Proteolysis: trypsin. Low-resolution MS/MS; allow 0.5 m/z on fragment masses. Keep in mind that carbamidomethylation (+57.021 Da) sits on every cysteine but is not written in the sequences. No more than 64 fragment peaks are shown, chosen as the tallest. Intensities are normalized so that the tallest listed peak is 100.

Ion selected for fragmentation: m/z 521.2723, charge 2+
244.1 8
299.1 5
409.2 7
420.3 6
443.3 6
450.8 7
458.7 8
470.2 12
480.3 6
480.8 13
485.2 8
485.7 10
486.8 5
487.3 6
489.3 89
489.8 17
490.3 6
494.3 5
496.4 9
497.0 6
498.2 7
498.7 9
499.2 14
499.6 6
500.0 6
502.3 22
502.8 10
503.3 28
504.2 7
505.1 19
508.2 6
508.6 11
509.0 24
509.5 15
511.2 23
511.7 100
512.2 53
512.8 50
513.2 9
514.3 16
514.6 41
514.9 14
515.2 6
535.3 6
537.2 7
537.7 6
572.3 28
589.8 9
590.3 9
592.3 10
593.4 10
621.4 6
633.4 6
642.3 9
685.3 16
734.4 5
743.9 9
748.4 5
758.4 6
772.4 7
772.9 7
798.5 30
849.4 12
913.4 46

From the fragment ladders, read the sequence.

The precursor at m/z 521.2723, charge 2+, has a neutral mass of 1040.530 Da.

From a start of water plus a proton (19.018), the y ions read from the C-terminal end:
y? 409.2: +390.2 = a gap, left open
y? 572.3: +163.1 = Y
y? 685.3: +113.0 = L/I
y? 798.5: +113.2 = L/I
y? 913.4: +114.9 = D
Step from the final y ion to the whole peptide (MH+): 128.1 = K/Q

With a proton (1.007) as the starting point, the b ladder from the N-terminus reads:
b2 244.1: +243.1 = a gap that fits D + K/Q, or E + N, or G + W, or R + S (order open)
b4 470.2: +226.1 = a gap that fits E + P, or L/I + L/I (order open)
b5 633.4: +163.2 = Y
Mass difference, last b ion to MH+ minus H2O: 390.1 = a gap, left open

Reading, N- to C-terminus: (K/Q)DLLY{390.2} (unresolved stretches are given as masses). L = Leu or Ile.

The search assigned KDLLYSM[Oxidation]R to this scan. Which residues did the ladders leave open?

390.2 Da is SM[Oxidation]R, whose residues add up to 390.169.
Total: 1040.532 Da calculated, 1040.530 Da from the precursor.

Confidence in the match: 99%
Matched peaks: 409.2 -> y3; 572.3 -> y4; 685.3 -> y5; 798.5 -> y6; 913.4 -> y7; 244.1 -> b2; 470.2 -> b4; 633.4 -> b5; 849.4 -> b7-H2O; 512.2 -> precursor-H2O^2